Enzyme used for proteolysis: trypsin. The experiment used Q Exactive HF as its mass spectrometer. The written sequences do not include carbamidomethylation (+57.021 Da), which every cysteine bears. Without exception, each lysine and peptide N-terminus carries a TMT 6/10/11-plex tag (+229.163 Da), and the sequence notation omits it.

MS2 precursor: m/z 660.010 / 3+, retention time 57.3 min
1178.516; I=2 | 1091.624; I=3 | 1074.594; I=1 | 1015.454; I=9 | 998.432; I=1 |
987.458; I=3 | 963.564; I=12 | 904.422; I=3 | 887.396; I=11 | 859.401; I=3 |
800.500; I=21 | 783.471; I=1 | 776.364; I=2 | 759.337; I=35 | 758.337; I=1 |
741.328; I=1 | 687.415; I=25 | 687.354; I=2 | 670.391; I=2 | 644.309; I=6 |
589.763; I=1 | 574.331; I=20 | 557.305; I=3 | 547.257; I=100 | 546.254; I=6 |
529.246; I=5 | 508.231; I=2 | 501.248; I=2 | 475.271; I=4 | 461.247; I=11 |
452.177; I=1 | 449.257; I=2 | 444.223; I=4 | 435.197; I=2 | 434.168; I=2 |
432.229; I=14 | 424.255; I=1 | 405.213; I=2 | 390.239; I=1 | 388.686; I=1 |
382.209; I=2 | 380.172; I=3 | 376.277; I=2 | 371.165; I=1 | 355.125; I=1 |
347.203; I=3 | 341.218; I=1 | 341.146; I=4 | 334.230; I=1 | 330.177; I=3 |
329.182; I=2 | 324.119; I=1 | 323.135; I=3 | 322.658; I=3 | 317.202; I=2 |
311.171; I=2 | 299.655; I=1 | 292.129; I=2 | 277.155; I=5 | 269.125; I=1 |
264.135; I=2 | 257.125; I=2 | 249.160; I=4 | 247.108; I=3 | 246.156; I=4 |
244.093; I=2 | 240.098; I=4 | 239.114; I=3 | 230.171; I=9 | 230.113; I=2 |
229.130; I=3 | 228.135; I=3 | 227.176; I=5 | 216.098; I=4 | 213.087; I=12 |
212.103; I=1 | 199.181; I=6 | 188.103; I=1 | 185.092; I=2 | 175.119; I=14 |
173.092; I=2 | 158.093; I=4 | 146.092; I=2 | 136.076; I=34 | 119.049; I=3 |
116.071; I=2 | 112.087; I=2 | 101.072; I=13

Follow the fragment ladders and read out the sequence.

Charge 3+ and m/z 660.010 put the neutral mass of the precursor at 1977.008 Da.

The y series goes from the C-terminus, and its starting value is water plus a proton (19.018):
y1 175.119: +156.101 = R
y2 246.156: +71.037 = A
y3 347.203: +101.047 = T
y4 461.247: +114.044 = N
y5 574.331: +113.084 = L/I
y6 687.415: +113.084 = L/I
y7 800.500: +113.085 = L/I
y8 963.564: +163.064 = Y
y9 1091.624: +128.060 = Q
Whole peptide (MH+) minus the last y ion: 886.39 = an unread stretch

Here is the b series, read from the N-terminus and starting from a proton (1.007):
b1 317.202: +316.195 = S with the terminal +229.16
b2 432.229: +115.027 = D
b3 547.257: +115.028 = D
b4 644.309: +97.052 = P
b5 759.337: +115.028 = D
b6 887.396: +128.059 = Q
b7 1015.454: +128.058 = Q
b8 1178.516: +163.062 = Y

Peptide match SDDPDQQYLILNTAR; calc. mass 1977.001 Da. Note that the steps do not separate L from I.

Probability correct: 99%
Annotated peaks:
| m/z | ion |
|---|---|
| 175.119 | y1 |
| 246.156 | y2 |
| 347.203 | y3 |
| 461.247 | y4 |
| 574.331 | y5 |
| 687.415 | y6 |
| 800.500 | y7 |
| 963.564 | y8 |
| 1091.624 | y9 |
| 317.202 | b1 |
| 432.229 | b2 |
| 547.257 | b3 |
| 644.309 | b4 |
| 759.337 | b5 |
| 887.396 | b6 |
| 1015.454 | b7 |
| 1178.516 | b8 |
| 158.093 | y1-17 |
| 229.130 | y2-17 |
| 330.177 | y3-17 |
| 444.223 | y4-17 |
| 557.305 | y5-17 |
| 670.391 | y6-17 |
| 783.471 | y7-17 |
| 1074.594 | y9-17 |
| 529.246 | b3-18 |
| 741.328 | b5-18 |
| 998.432 | b7-17 |
| 859.401 | a6 |
| 987.458 | a7 |
| 173.092 | internal TA |
| 185.092 | internal DP-28 |
| 188.103 | internal NT-28 |
| 199.181 | internal LI-28 |
| 213.087 | internal DP |
| 216.098 | internal NT |
| 227.176 | internal LI |
| 228.135 | internal LN |
| 244.093 | internal DQ |
| 249.160 | internal YL-28 |
| 257.125 | internal QQ |
| 264.135 | internal QY-28 |
| 277.155 | internal YL |
| 292.129 | internal QY |
| 311.171 | internal LNT-18 |
| 329.182 | internal LNT |
| 341.146 | internal PDQ |
| 341.218 | internal ILN |
| 390.239 | internal YLI |
| 405.213 | internal QYL |
| 101.072 | imm Q |
| 112.087 | imm R-17 |
| 136.076 | imm Y |
| 230.171 | intact tag |